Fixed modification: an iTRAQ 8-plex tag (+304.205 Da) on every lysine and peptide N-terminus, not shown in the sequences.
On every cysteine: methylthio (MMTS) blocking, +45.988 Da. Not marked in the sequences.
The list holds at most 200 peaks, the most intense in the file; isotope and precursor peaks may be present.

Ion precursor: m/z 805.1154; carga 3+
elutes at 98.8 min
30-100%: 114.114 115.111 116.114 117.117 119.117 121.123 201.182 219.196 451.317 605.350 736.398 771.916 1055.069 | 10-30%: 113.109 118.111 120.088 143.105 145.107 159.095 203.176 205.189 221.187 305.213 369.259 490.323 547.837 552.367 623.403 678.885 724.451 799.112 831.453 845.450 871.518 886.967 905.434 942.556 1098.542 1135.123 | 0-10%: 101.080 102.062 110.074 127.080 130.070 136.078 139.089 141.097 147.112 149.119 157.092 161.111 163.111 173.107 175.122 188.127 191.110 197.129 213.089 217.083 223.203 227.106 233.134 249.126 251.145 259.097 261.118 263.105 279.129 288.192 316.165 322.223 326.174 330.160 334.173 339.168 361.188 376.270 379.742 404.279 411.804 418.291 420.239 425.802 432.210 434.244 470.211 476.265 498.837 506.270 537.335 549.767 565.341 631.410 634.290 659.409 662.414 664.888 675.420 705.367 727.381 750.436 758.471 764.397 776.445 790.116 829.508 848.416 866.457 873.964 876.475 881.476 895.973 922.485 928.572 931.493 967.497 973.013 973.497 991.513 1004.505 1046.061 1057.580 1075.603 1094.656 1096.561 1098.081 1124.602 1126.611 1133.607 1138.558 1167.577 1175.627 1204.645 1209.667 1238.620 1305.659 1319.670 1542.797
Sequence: KLEDDFDAFTATK (firm)
Molecular formula: C88[13C]21H173N24[15N]3O33 | Monoisotopic mass: 2412.3305 Da | Cleavages seen: 12 of 12 | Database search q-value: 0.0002
What each peak is: 451.317 [y1+] | 552.367 [y2+] | 623.403 [y3+] | 724.451 [y4+] | 871.518 [y5+] | 942.556 [y6+] | 1057.580 [y7+] | 1204.645 [y8+] | 1319.670 [y9+] | 369.259 [b1++] | 425.802 [b2++] | 490.323 [b3++] | 1094.656 [b4+] | 547.837 [b4++] | 605.350 [b5++] | 678.885 [b6++] | 736.398 [b7++] | 771.916 [b8++] | 845.450 [b9++] | 895.973 [b10++] | 931.493 [b11++] | 886.967 [b10-H2O++] | 922.485 [b11-H2O++] | 973.013 [b12-H2O++] | 973.497 [b12-NH3++] | 799.112 [precursor-H2O+++] | 263.105 [internal-DF] | 305.213 [tag ion] | 113.109 [tag reporter] | 114.114 [tag reporter] | 115.111 [tag reporter] | 116.114 [tag reporter] | 117.117 [tag reporter] | 118.111 [tag reporter] | 119.117 [tag reporter]

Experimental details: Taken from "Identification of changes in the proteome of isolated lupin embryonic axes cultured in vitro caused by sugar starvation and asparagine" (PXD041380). The study's record names Lupinus albus and Lupinus mutabilis. Protein cleavage by trypsin. Recorded on Q Exactive.